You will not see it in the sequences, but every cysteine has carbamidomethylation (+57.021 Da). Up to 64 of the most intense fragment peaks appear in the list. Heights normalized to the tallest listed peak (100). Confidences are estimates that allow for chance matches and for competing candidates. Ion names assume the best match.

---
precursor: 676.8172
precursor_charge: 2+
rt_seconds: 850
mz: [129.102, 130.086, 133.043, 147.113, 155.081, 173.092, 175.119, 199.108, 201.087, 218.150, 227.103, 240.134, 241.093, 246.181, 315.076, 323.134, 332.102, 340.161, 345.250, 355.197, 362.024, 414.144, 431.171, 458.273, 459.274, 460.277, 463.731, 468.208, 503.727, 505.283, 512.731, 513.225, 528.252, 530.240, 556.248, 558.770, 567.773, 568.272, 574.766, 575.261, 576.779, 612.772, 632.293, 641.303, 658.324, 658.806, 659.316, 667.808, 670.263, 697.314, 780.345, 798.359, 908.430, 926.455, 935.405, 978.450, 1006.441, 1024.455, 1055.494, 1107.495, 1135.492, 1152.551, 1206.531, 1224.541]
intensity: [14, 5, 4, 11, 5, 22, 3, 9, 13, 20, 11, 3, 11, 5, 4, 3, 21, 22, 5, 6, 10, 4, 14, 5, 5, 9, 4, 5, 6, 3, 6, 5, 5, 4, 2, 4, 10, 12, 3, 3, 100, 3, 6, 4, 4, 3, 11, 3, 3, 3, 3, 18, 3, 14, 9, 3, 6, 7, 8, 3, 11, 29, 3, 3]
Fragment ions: 147.113 y1+ +K, 218.150 y2+ +A, 697.314 y7+, 798.359 y8+ +T, 926.455 y9+ +K, 463.731 y9++, 1055.494 y10+ +E, 528.252 y10++, 1152.551 y11+ +P, 576.779 y11++, 641.303 y12++ +E, 201.087 b2+ +AE, 935.405 b9+, 468.208 b9++, 1006.441 b10+ +A, 503.727 b10++, 1135.492 b11+ +E, 1206.531 b12+ +A, 129.102 y1-H2O+, 130.086 y1-NH3+, 780.345 y8-H2O+, 567.773 y11-H2O++, 632.293 y12-H2O++, 173.092 a2+, 978.450 a10+, 1107.495 a11+, 667.808 precursor-H2O++, 199.108 EP-CO internal, 227.103 EP internal, 355.197 PEK internal, 568.272 y11-H2O++ M+1
Putative peptide: AEPEKTEGAAEAK with a sodium ion in place of a proton (+21.982 Da) (unlocalised) 90%
Taxon: Homo sapiens

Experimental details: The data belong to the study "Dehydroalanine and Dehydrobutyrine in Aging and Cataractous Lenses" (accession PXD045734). Sample origin: Homo sapiens. Sample details: material: lens fiber cells; extract: urea-insoluble fraction. The peptides come from proteins digested with trypsin. Which instrument and fragmentation? Q Exactive and HCD.